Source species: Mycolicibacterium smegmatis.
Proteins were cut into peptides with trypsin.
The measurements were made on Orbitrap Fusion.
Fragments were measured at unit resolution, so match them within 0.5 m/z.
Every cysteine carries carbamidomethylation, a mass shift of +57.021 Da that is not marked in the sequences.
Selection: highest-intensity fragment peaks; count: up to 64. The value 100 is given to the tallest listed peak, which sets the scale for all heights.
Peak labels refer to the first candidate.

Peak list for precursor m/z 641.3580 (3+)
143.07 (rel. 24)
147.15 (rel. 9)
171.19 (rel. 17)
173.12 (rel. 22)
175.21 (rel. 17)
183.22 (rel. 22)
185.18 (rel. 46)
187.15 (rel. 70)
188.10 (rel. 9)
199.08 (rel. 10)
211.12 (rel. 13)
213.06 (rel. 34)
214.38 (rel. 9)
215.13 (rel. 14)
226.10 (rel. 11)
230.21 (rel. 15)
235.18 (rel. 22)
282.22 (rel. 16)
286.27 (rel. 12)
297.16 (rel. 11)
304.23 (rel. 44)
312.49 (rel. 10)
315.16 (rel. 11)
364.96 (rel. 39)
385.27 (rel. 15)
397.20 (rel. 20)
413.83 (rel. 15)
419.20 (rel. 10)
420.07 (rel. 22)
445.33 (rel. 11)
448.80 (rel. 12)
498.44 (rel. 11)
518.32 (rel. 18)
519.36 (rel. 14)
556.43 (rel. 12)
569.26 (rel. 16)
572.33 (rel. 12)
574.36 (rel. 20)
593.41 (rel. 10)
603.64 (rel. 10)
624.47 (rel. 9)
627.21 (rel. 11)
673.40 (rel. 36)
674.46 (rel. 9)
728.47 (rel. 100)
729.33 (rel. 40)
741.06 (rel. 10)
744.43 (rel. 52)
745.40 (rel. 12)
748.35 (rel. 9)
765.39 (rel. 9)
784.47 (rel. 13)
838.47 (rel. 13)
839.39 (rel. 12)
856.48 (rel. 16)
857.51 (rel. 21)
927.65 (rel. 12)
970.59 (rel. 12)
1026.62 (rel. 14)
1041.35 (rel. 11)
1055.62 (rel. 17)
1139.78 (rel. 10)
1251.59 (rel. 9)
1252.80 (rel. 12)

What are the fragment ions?
y6 728.47
a2 187.15
y2 304.23
y6 iso1 729.33
y6^2 364.96
y4 518.32
y1 175.21
y7 856.48
b2 215.13
y9 1026.62
y7-18 838.47
b9^2 448.80
b6-18 593.41
y3 419.20
y10 1139.78
b8-18 765.39
y14^2 748.35

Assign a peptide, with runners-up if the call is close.
TIDPLATALGLQPIVDER [99%]

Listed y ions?
y1, y2, y3, y4, y6, y7, y9, y10 and y14.

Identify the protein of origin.
Phosphoglycerate mutase family protein (MSMEG_4193, A0QZY4), residues 62 to 79.

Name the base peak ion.
m/z 728.47: y6, the last 6 residues (PIVDER), charge 1+.

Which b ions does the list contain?
b2 and b9.